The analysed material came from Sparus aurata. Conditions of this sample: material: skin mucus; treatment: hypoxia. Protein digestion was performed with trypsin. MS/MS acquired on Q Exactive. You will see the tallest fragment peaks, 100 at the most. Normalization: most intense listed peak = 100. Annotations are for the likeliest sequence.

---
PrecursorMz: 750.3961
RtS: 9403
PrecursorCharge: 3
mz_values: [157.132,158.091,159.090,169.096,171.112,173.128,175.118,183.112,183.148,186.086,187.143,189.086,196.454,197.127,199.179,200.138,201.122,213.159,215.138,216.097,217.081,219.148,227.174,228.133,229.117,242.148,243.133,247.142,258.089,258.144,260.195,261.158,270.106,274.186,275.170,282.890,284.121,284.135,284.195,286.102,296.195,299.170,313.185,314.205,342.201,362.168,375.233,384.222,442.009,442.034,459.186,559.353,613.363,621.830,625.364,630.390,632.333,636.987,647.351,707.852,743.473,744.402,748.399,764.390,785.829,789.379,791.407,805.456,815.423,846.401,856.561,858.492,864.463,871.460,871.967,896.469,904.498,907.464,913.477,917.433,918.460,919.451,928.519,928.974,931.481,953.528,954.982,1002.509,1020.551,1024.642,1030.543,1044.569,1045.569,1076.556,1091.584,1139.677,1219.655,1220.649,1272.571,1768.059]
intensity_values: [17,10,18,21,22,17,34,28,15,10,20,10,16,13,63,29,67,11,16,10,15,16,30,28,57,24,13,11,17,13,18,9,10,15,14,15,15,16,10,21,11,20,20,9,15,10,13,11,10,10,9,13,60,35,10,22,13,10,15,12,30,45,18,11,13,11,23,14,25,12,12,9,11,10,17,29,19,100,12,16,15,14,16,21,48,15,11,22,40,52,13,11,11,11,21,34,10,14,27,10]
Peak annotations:
y1-NH3	158.091
y1	175.118
internal VAA	242.148
y2	274.186
b3-H2O	286.102
internal ALQ	313.185
internal LEV	342.201
internal ALQA	384.222
y5	613.363
y6	744.402
b8	789.379
b9	846.401
y7	907.464
b10	917.433
y8	1020.551
y9	1091.584
y10	1219.655
y10 13C	1220.649
Possible identities: {"N(+0.98)STMVAALGALQALYMPLEVR": "probable, 95%"}
Mods: deamidation on N1 | Mass error: +3.1 ppm | Observed mass: 2248.166 Da | Residues whose order the peaks leave open: N1-L8, P17-E19